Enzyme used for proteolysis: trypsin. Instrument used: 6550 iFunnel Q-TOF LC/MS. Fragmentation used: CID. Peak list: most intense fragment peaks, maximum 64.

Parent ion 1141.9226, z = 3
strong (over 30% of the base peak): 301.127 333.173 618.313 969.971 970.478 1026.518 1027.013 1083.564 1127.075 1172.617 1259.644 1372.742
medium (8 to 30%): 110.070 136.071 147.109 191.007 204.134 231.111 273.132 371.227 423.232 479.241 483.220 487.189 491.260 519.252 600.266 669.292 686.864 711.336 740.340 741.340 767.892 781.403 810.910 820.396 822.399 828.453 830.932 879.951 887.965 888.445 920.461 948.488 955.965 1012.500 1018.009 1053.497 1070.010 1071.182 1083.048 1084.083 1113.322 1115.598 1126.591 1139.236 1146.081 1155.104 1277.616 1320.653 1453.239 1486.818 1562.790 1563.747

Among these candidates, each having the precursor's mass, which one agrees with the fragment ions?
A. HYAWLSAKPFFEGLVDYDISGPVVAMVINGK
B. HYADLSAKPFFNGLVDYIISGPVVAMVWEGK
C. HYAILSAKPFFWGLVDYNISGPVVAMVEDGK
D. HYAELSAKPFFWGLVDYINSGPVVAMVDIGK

(B)

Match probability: 99%
Peak labels: 1027.013 (b(18) 2+ M+1); 301.127 (b(2)); 1026.518 (b(18) 2+); 1172.617 (y(11)); 1259.644 (y(12)); 970.478 (b(17) 2+ M+1); 969.971 (b(17) 2+); 618.313 (y(5)); 333.173 (y(3)); 1372.742 (y(13)); 830.932 (b(15) 2+); 519.252 (y(4)); 781.403 (b(14) 2+); 1115.598 (y(10)); 888.445 (b(16) 2+); 1083.048 (b(19) 2+); 204.134 (y(2)); 1018.009 (b(18)-NH3 2+); 1126.591 (b(20) 2+); 820.396 (y(7)); 487.189 (b(4)); 371.227 (int(IISG)); 822.399 (b(15)-NH3 2+); 273.132 (a(2)); 110.070 (imm. H); 686.864 (y(13) 2+); 600.266 (b(5)); 1453.239 (b(27) 2+); 740.340 (b(7)-H2O); 1146.081 (b(21)-H2O 2+); 1277.616 (b(11)); 1155.104 (b(21) 2+); 669.292 (b(6)-H2O)